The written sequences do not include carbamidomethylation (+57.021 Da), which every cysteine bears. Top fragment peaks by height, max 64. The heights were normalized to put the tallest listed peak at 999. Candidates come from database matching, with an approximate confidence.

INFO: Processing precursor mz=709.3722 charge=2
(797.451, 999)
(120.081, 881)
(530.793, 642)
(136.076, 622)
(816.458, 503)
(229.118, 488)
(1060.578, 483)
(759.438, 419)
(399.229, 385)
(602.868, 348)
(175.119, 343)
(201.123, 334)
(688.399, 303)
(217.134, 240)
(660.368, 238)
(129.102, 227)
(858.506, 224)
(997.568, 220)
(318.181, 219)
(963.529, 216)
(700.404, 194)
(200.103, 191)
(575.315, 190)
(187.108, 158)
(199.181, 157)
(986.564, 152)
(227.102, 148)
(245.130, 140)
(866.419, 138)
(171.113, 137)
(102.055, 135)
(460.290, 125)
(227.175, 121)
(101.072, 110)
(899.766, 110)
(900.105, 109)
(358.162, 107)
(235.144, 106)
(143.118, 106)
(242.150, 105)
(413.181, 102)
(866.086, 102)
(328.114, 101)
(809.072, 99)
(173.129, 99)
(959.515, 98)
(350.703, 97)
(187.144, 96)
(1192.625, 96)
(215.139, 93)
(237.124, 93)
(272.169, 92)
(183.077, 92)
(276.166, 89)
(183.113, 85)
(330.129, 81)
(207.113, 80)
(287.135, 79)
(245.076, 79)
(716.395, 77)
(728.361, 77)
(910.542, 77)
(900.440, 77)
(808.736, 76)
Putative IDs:
1. LDEPFGALDALTR (0.99)
Theoretical neutral mass: 1416.7249 Da | Mass error: +3.5 ppm | Matched intensity: 41% | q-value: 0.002 | Order not fixed by the main ion series: L1-D2, A10-L11
Annotation:
(797.451, 999) = none
(120.081, 881) = imm F
(530.793, 642) = y10²⁺
(136.076, 622) = none
(816.458, 503) = y8
(229.118, 488) = b2
(1060.578, 483) = y10
(759.438, 419) = y7
(399.229, 385) = none
(602.868, 348) = none
(175.119, 343) = y1
(201.123, 334) = a2
(688.399, 303) = y6
(217.134, 240) = none
(660.368, 238) = none
(129.102, 227) = none
(858.506, 224) = none
(997.568, 220) = none
(318.181, 219) = none
(963.529, 216) = y9
(700.404, 194) = none
(200.103, 191) = none
(575.315, 190) = y5
(187.108, 158) = none
(199.181, 157) = none
(986.564, 152) = none
(227.102, 148) = none
(245.130, 140) = none
(866.419, 138) = none
(171.113, 137) = none
(102.055, 135) = imm E
(460.290, 125) = y4
(227.175, 121) = none
(101.072, 110) = none
(899.766, 110) = none
(900.105, 109) = none
(358.162, 107) = b3
(235.144, 106) = none
(143.118, 106) = none
(242.150, 105) = internal-GAL
(413.181, 102) = none
(866.086, 102) = none
(328.114, 101) = none
(809.072, 99) = none
(173.129, 99) = none
(959.515, 98) = none
(350.703, 97) = none
(187.144, 96) = none
(1192.625, 96) = none
(215.139, 93) = none
(237.124, 93) = none
(272.169, 92) = none
(183.077, 92) = none
(276.166, 89) = y2
(183.113, 85) = none
(330.129, 81) = none
(207.113, 80) = none
(287.135, 79) = none
(245.076, 79) = none
(716.395, 77) = none
(728.361, 77) = none
(910.542, 77) = none
(900.440, 77) = none
(808.736, 76) = none

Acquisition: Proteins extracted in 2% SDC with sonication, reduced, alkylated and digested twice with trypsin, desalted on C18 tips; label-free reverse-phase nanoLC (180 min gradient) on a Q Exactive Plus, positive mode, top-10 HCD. Sample conditions: organism: Synechococcus; treatment: cyanophage infection. The protease used was trypsin. Fragmentation method: HCD.